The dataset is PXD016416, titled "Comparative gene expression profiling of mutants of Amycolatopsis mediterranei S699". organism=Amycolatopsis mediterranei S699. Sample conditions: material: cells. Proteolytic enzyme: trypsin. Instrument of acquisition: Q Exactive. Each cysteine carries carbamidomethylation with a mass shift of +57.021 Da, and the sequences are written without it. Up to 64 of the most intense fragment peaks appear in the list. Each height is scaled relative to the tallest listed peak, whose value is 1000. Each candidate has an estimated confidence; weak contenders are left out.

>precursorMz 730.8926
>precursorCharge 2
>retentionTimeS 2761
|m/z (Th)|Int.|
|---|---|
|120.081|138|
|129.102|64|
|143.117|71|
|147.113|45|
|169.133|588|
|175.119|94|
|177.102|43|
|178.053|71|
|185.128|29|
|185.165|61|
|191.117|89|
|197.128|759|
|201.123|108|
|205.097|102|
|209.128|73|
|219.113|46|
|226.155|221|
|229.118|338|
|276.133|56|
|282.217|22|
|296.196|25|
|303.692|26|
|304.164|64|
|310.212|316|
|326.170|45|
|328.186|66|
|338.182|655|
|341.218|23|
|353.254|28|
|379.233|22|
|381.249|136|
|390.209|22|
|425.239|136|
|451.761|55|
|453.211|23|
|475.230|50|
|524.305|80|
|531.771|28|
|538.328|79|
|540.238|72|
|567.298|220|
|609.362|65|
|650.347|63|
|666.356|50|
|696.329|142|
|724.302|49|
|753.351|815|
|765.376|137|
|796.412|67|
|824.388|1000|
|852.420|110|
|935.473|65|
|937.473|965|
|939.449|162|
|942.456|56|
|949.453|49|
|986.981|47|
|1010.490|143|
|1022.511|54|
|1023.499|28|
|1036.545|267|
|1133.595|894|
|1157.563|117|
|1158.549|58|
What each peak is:
824.388	y8
937.473	y9
1133.595	y11
753.351	y7
197.128	internal VP
338.182	y2
169.133	internal VP-CO
229.118	b2
310.212	internal PVI
1036.545	y10
567.298	y11 2+
696.329	y6
425.239	b4
381.249	internal PVIA
201.123	a2
175.119	y1
524.305	b5
540.238	y4
328.186	b3
185.128	internal IA
296.196	internal VPV
453.211	y3
341.218	internal VIAG
Plausible peptides:
* LDVPVIAGGVSDYR: 99%
Modifications: none | Chemical formula: C65H105N17O21 | Mass error: +2.4 ppm | Matched intensity: 73% | Backbone bonds with an ion: 11 of 13 | From protein: Inosine 5-monophosphate dehydrogenase (RAM_03950, A0A9R0NRF6) | Protein positions: 192-205 | Observed mass: 1459.771 Da